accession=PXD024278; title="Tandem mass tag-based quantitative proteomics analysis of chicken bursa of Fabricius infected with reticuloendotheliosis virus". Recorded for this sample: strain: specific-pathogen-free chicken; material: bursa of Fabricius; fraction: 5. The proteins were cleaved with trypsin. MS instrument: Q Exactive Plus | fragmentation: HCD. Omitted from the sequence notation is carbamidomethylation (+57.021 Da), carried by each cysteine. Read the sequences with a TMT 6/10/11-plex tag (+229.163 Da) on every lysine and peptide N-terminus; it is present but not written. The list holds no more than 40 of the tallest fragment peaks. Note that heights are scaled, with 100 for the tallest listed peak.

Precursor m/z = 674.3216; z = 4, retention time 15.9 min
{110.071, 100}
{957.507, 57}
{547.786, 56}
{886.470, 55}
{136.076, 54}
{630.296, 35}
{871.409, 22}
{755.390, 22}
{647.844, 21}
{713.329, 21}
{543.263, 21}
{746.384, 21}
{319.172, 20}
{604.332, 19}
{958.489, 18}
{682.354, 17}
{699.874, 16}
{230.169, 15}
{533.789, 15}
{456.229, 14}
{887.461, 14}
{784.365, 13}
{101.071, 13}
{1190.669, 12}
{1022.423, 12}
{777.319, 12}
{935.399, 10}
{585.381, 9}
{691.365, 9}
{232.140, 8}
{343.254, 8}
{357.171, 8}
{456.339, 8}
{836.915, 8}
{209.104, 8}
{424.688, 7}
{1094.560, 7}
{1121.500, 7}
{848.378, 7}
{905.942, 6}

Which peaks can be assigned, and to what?
imm(Q)	101.071
imm(H)	110.071
imm(Y)	136.076
internal AH	209.104
whole tag	230.169
y2	232.140
y3	319.172
b1	343.254
y8^2	424.688
y4	456.229
b2	456.339
y5	543.263
b8^2	547.786
b3	585.381
b9^2	604.332
y6	630.296
b10^2	647.844
b11-H2O^2	682.354
b11^2	691.365
y7-CH4SO	713.329
b12-H2O^2	746.384
b12^2	755.390
y8-CH4SO	784.365
b13^2	836.915
b6	886.470
y9	935.399
b7	957.507
y10	1022.423
b8	1094.560
y11-CH4SO	1121.500

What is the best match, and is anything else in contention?
LLEGEDAHISSQYSSAM[Oxidation]SSHSGR, 0.99

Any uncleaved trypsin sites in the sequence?
None present.

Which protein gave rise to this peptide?
Keratin, type I cytoskeletal 14 (KRT14, Q6PVZ1), residues 412 to 434.

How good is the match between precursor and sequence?
Calculated m/z 674.3211 implies an error of +0.7 ppm.